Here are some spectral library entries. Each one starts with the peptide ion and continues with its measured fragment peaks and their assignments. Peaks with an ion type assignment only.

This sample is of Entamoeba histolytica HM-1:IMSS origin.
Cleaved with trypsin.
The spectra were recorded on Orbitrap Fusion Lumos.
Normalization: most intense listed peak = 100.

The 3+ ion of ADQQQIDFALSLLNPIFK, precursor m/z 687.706
173.128  36 <int(LS-CO)>;
183.113  11 <int(LS-H2O)>;
183.149  19 <int(PI-CO)>;
187.071  11 <b2>;
200.140  7 <int(LN-CO)>;
201.124  28 <int(LS)>;
211.144  16 <int(PI)>;
212.103  9 <int(NP)>;
219.113  10 <int(FA)>;
228.134  15 <int(LN)>;
229.118  12 <int(ID)>;
235.108  12 <int(DF-CO)>;
242.150  8 <int(QI)>;
244.093  8 <int(DQ)>;
257.124  19 <int(QQ)>;
263.103  13 <int(DF)>;
276.171  7 <y2-H2O>;
294.181  69 <y2>;
296.194  7 <int(LSL-H2O)>;
314.207  7 <int(LSL)>;
315.130  14 <b3>;
325.187  30 <int(LNP)>;
334.140  12 <int(DFA)>;
358.213  12 <int(PIF)>;
428.249  8 <int(SLLN)>;
438.272  12 <int(LLNP)>;
443.190  25 <b4>;
485.235  8 <int(QQID)>;
486.307  6 <y4-H2O>;
504.318  100 <y4>;
554.221  12 <b5-NH3>;
571.246  38 <b5>;
601.334  10 <y5-NH3>;
618.360  51 <y5>;
667.309  7 <b6-NH3>;
684.333  19 <b6>;
731.444  96 <y6>;
799.359  46 <b7>;
844.528  44 <y7>;
931.561  98 <y8>;
946.428  32 <b8>;
999.447  8 <b9-H2O>;
1000.452  10 <b9-H2O isotope>;
1017.461  34 <b9>;
1044.647  21 <y9>;
1115.680  9 <y10>
Conf.: very strong

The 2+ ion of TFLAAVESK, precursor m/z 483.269
102.055  3 <immonium E>;
120.081  21 <immonium F>;
129.102  10 <y1-H2O>;
130.086  4 <y1-NH3>;
143.118  2 <int(AV-CO)>;
147.113  7 <y1>;
157.134  3 <int(LA-CO)>;
171.113  2 <int(AV)>;
185.128  5 <int(LA)>;
201.124  2 <int(VE-CO)>;
216.135  2 <y2-H2O>;
221.129  100 <a2>;
229.118  3 <int(VE)>;
231.113  1 <b2-H2O>;
233.165  6 <int(FL-CO)>;
234.145  17 <y2>;
242.150  5 <int(AAV)>;
249.123  31 <b2>;
256.166  6 <int(LAA)>;
261.160  2 <int(FL)>;
300.155  2 <int(AVE)>;
316.150  1 <int(VES)>;
345.176  8 <y3-H2O>;
355.235  3 <int(LAAV)>;
362.207  3 <b3>;
363.188  9 <y3>;
371.192  3 <int(AAVE)>;
387.188  1 <int(AVES)>;
462.256  7 <y4>;
533.293  13 <y5>;
586.321  1 <y6-H2O>;
604.330  30 <y6>;
699.407  1 <y7-H2O>;
717.413  35 <y7>;
864.479  2 <y8>
Conf.: very strong

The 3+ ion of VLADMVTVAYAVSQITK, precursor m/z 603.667
171.113  12 <int(VA)>;
173.128  15 <int(VT-CO)>;
183.113  7 <int(VT-H2O)>;
185.165  79 <a2>;
201.124  16 <int(VT)>;
207.113  40 <int(AY-CO)>;
213.160  46 <b2>;
216.098  23 <int(SQ)>;
235.108  27 <int(AY)>;
247.075  8 <int(DM)>;
248.160  33 <y2>;
272.161  7 <int(TVA)>;
297.156  9 <int(VSQ-H2O)>;
300.155  11 <int(LAD)>;
306.145  9 <int(AYA)>;
315.166  10 <int(VSQ)>;
318.112  16 <int(ADM)>;
329.181  11 <int(SQI)>;
361.245  25 <y3>;
386.204  9 <int(AVSQ)>;
399.225  12 <b4>;
405.213  8 <int(VAYA)>;
417.181  17 <int(ADMV)>;
431.196  7 <int(LADM)>;
471.293  6 <y4-H2O>;
482.261  8 <y9-NH3++>;
489.305  12 <y4>;
502.270  11 <a5>;
530.264  25 <b5>;
576.335  89 <y5>;
629.331  11 <b6>;
675.403  91 <y6>;
712.370  44 <b7-H2O>;
730.378  17 <b7>;
746.440  100 <y7>;
811.435  15 <b8-H2O>;
829.447  8 <b8>;
882.475  8 <b9-H2O>;
900.486  10 <b9>;
909.503  70 <y8>;
980.539  53 <y9>;
1079.609  14 <y10>;
1180.658  15 <y11>
Conf.: very strong

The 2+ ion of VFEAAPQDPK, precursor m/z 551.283
120.081  89 <immonium F>;
129.102  14 <y1-H2O>;
130.086  4 <y1-NH3>;
147.113  11 <y1>;
201.087  4 <int(EA)>;
219.149  100 <a2>;
226.119  8 <int(PQ)>;
226.155  7 <y2-H2O>;
244.166  64 <y2>;
247.144  42 <b2>;
249.124  14 <int(FE-CO)>;
272.124  3 <int(EAA)>;
277.118  16 <int(FE)>;
292.655  4 <y5++>;
341.145  71 <int(PQD)>;
348.155  12 <int(FEA)>;
359.193  6 <y3>;
376.186  12 <b3>;
412.183  15 <int(APQD)>;
419.194  5 <int(FEAA)>;
447.225  5 <b4>;
469.239  2 <y4-H2O>;
487.251  4 <y4>;
566.292  3 <y5-H2O>;
584.304  75 <y5>;
655.340  27 <y6>;
726.377  49 <y7>;
837.410  9 <y8-H2O>;
855.419  53 <y8>;
1002.485  10 <y9>
Conf.: very strong